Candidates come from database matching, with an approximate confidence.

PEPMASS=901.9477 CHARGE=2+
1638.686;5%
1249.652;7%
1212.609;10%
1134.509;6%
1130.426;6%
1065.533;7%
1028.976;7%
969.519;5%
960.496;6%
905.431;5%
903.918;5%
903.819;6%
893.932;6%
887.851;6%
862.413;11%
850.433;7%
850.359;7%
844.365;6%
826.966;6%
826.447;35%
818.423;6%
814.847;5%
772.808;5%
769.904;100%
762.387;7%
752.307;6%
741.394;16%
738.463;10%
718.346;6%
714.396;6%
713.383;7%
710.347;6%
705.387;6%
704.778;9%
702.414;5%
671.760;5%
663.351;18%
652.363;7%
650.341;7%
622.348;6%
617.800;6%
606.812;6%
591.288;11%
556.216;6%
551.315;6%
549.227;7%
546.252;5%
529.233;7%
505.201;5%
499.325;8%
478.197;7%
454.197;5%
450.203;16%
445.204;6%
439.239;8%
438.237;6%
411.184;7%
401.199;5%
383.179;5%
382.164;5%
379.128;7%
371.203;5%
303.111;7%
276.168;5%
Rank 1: C[Trioxidation]IGGVIFFHETLYQK, 90%
Calculated monoisotopic mass: 1801.8709 Da | Explained intensity: 44% | Bonds covered: 10 of 14 | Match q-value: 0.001 | Precursor neutral mass: 1801.881 Da | Stretches of unproven order: F8-E10, Y13-K15
Assignments: 379.128 b4; 438.237 y3; 450.203 a5; 478.197 b5; 551.315 y4; 591.288 b6; 606.812 y9^2+; 652.363 y5; 663.351 y10^2+; 741.394 y12^2+; 769.904 y13^2+; 826.447 y14^2+; 1065.533 y8; 1212.609 y9

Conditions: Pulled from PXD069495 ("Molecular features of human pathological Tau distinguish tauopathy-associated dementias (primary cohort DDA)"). Organism of origin: Homo sapiens. Sample conditions: material: cerebral cortex; clinical group: chronic traumatic encephalopathy; extract: sarkosyl-insoluble fraction. Digestion was done with trypsin. Run on timsTOF Pro.